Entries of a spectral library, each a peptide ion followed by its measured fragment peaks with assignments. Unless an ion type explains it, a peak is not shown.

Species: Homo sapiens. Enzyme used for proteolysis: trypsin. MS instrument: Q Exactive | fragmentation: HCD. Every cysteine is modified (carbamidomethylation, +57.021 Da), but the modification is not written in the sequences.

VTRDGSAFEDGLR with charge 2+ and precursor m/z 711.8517
```
112.087; I=0.172 (imm. R-NH3)
120.081; I=0.108 (imm. F)
173.129; I=0.043 (a2)
175.119; I=0.358 (y1)
216.098; I=0.169 (internal GSA)
345.223; I=1.000 (y3)
460.253; I=0.160 (y4)
472.252; I=0.167 (b4)
653.809; I=0.042 (y12-NH3 2+)
702.850; I=0.417 (p-H2O 2+)
703.341; I=0.195 (p-NH3 2+)
834.419; I=0.041 (b8)
951.456; I=0.190 (y9)
963.449; I=0.172 (b9)
1048.481; I=0.092 (y10-H2O)
1066.487; I=0.100 (y10)
1078.481; I=0.901 (b10)
1135.503; I=0.093 (b11)
1248.580; I=0.135 (b12)
```
Conf.: 0.99

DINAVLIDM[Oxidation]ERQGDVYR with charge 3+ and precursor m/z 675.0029
```
158.092; I=0.096 (y1-NH3)
175.118; I=0.057 (y1)
186.087; I=0.127 (internal NA)
201.123; I=1.000 (a2)
228.135; I=0.022 (internal IN)
229.118; I=0.269 (b2)
285.155; I=0.099 (internal NAV)
299.170; I=0.016 (internal INA)
321.156; I=0.016 (y2-NH3)
325.149; I=0.024 (b3-H2O)
343.161; I=0.389 (b3)
386.202; I=0.035 (a4)
398.240; I=0.023 (internal INAV)
400.181; I=0.034 (internal QGDV)
414.198; I=0.387 (b4)
437.250; I=0.175 (y3)
447.233; I=0.039 (y7 2+)
485.274; I=0.030 (a5)
496.243; I=0.027 (b5-NH3)
511.757; I=0.016 (y8 2+)
513.266; I=0.090 (b5)
553.273; I=0.053 (y9-CH4SO 2+)
585.272; I=0.132 (y9 2+)
609.301; I=0.022 (y5)
610.787; I=0.039 (y10-CH4SO 2+)
626.353; I=0.026 (b6)
642.784; I=0.170 (y10 2+)
667.327; I=0.127 (y11-CH4SO 2+)
699.325; I=0.321 (y11 2+)
723.867; I=0.398 (y12-CH4SO 2+)
737.358; I=0.023 (y6)
747.360; I=0.020 (y12-NH3 2+)
755.867; I=0.912 (y12 2+)
773.402; I=0.267 (y13-CH4SO 2+)
805.401; I=0.550 (y13 2+)
808.921; I=0.148 (y14-CH4SO 2+)
840.921; I=0.294 (y14 2+)
865.943; I=0.314 (y15-CH4SO 2+)
888.938; I=0.017 (y15-H2O 2+)
889.432; I=0.073 (y15-NH3 2+)
897.943; I=0.566 (y15 2+)
```
Conf.: 0.99